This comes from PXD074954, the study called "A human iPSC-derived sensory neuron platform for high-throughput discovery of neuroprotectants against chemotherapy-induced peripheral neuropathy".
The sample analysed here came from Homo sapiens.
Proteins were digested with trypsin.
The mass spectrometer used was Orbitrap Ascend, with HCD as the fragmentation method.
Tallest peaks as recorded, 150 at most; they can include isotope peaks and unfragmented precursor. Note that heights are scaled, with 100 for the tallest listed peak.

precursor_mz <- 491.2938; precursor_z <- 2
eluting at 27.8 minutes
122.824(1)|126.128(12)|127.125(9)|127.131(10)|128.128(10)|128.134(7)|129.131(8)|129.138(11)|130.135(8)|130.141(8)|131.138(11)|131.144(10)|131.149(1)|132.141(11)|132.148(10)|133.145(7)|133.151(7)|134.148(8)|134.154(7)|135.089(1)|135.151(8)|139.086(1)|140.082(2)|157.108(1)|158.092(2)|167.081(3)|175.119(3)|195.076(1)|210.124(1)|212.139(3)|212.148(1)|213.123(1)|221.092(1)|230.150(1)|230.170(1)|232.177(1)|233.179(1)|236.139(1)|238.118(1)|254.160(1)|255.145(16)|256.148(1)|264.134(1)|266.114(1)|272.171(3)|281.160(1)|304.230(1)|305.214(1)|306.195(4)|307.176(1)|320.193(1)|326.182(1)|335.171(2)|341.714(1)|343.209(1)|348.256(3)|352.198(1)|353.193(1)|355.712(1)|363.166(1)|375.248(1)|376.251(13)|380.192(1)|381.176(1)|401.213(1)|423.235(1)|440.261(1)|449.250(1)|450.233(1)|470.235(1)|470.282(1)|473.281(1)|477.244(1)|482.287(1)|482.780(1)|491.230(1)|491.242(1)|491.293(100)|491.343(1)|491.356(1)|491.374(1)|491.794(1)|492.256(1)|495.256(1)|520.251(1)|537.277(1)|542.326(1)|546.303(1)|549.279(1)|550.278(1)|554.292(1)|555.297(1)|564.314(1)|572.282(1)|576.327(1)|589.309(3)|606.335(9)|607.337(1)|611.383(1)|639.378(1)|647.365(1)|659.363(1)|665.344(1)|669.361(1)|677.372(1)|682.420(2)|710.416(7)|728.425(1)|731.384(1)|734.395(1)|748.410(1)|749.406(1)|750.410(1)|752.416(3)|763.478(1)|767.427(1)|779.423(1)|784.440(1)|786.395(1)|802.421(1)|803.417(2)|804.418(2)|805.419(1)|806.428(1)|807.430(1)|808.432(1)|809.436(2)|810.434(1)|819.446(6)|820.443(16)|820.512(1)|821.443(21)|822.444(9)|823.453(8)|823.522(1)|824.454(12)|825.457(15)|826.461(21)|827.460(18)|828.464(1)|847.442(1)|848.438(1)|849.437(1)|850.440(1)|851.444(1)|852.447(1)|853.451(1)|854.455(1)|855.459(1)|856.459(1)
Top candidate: (tmtpro)-AS(-h2o)PAPPR, 65% / (tmtpro)-AS(-h2o)PPAPR, 25%
Measured neutral mass: 980.573 Da
Interpreted peaks (top candidate): p(2+) = 491.293 | y2-NH3 = 255.145 | b1 = 376.251 | reporter ion = 126.128 | reporter ion = 129.138 | reporter ion = 131.138 | reporter ion = 132.141 | reporter ion = 131.144 | reporter ion = 132.148 | reporter ion = 128.128 | reporter ion = 127.131 | y6 = 606.335 | reporter ion = 127.125 | reporter ion = 129.131 | reporter ion = 130.135 | reporter ion = 135.151 | reporter ion = 134.148 | reporter ion = 130.141 | reporter ion = 128.134 | reporter ion = 133.151 | reporter ion = 133.145 | b5 = 710.416 | reporter ion = 134.154 | y1 = 175.119 | y2 = 272.171 | y6-NH3 = 589.309 | a1 = 348.256 | internal S(-h2o)PAP = 335.171 | y1-NH3 = 158.092 | a5 = 682.420 | y4 = 440.261 | tag ion = 305.214 | internal S(-h2o)PA = 238.118 | p-NH3(2+) = 482.780 | y1-H2O = 157.108 | y3-NH3 = 352.198 | p-H2O(2+) = 482.287 | b3 = 542.326 | y2-H2O = 254.160 | y6 iso1 = 607.337 | y2-NH3 iso1 = 256.148 | y4-NH3 = 423.235 | reporter ion = 131.149